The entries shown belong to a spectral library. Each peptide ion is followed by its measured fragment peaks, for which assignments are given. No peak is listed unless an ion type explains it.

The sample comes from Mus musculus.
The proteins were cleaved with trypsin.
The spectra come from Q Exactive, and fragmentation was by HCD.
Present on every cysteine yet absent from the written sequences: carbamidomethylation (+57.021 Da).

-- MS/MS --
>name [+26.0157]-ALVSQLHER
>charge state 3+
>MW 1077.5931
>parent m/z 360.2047
# peak_mz	norm. int.	label
84.045	158	E-H2O immonium
86.097	317	L/I immonium
98.060	13	b1
101.071	156	Q immonium
110.071	169	H immonium
112.087	37	R-NH3 immonium
159.112	101	internal VS-CO
175.118	268	y1
183.149	999	a2
187.107	86	internal VS
188.102	16	internal SQ-CO
198.086	14	internal SQ-H2O
211.143	269	b2
216.097	156	internal SQ
221.113	115	y3++
251.150	27	internal LH
267.108	13	internal HE
277.656	46	y4++
286.151	21	y2-H2O
287.135	17	y2-NH3
297.156	22	internal VSQ-H2O
304.161	170	y2
310.212	35	b3
315.166	30	internal VSQ
329.181	17	internal SQL
332.680	78	y5-H2O++
333.171	120	y5-NH3++
341.686	21	y5++
376.195	40	y6-H2O++
380.193	13	internal LHE
385.200	221	y6++
397.243	16	b4
424.194	39	y3-NH3
434.735	53	y7++
441.220	360	y3
466.242	14	internal SQLH
537.277	19	y4-NH3
554.303	323	y4
664.351	24	y5-H2O
665.337	55	y5-NH3
682.360	104	y5
751.381	32	y6-H2O
752.365	38	y6-NH3
769.392	269	y6
Conf.: very likely, 90%

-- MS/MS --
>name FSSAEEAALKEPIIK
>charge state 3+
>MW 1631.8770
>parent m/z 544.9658
# peak_mz	norm. int.	label
120.081	999	F immonium
129.102	152	y1-H2O
130.086	87	y1-NH3
131.081	58	internal SA-CO
141.065	12	internal SA-H2O
147.076	14	internal SS-CO
147.112	102	y1
157.060	28	internal SS-H2O
157.133	12	internal AL-CO
159.076	60	internal SA
173.091	24	internal AE-CO
175.071	13	internal SS
183.076	11	internal AE-H2O
183.148	28	internal PI-CO
185.128	14	internal AL
187.143	11	y3++
201.086	53	internal AE
207.112	193	a2
211.143	36	internal PI
217.096	34	b2-H2O
227.102	14	internal EP
228.097	39	internal SSA-H2O
235.107	64	b2
241.081	18	internal EE-H2O
242.186	21	y2-H2O
246.108	20	internal SSA
258.144	11	internal KE
259.091	38	internal EE
260.196	113	y2
270.108	14	internal SAE-H2O
272.123	18	internal EAA
288.118	26	internal SAE
304.128	17	b3-H2O
312.118	25	internal AEE-H2O
324.228	15	internal PII
330.129	47	internal AEE
401.167	17	internal AEEA
417.161	18	internal SAEE
468.281	25	internal LKEP
470.333	170	y4
491.818	23	y9++
547.334	25	y10-H2O++
556.341	30	y10++
581.365	68	y5-H2O
599.373	37	y5
612.352	11	y11-NH3++
620.861	28	y11++
656.382	35	y12++
699.894	43	y13++
727.470	82	y6
743.409	39	y14++
840.553	90	y7
911.590	86	y8
982.627	75	y9
1111.670	45	y10
1240.714	18	y11
Conf.: near certain, 99%

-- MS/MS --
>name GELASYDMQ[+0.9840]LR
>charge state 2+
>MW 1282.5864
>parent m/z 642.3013
# peak_mz	norm. int.	label
102.055	340	E immonium
136.075	550	Y immonium
158.092	187	y1-NH3
159.076	558	a2
175.119	605	y1
187.071	999	b2
288.202	352	y2
300.155	462	b3
548.286	430	y4
663.311	252	y5
826.372	258	y6
913.408	950	y7
984.445	771	y8
1097.525	181	y9
Conf.: near certain, 98%

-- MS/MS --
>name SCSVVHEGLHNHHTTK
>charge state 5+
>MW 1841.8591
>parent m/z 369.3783
# peak_mz	norm. int.	label
129.102	999	y1-H2O
130.086	589	y1-NH3
133.042	269	C(cam) immonium
147.112	472	y1
220.074	224	a2
230.149	100	y2-H2O
234.632	98	y4-H2O++
243.636	198	y4++
248.069	320	b2
248.159	244	y2
306.119	90	internal HEG-H2O
312.166	89	y5++
317.090	129	b3-H2O
324.130	98	internal HEG
329.127	91	internal CSV-H2O
340.160	83	internal HTT
347.137	166	internal CSV
349.207	341	y3
366.176	83	internal VHE
437.213	205	internal HEGL
437.549	512	y11+++
468.257	174	y4-H2O
470.571	264	y12+++
486.267	201	y4
522.769	109	y9++
578.286	137	y10-H2O++
578.785	175	y10-H2O++ M+1
587.291	183	y10++
646.814	202	y11-H2O++
655.818	181	y11++
737.365	166	y6
874.426	86	y7
Conf.: near certain, 99%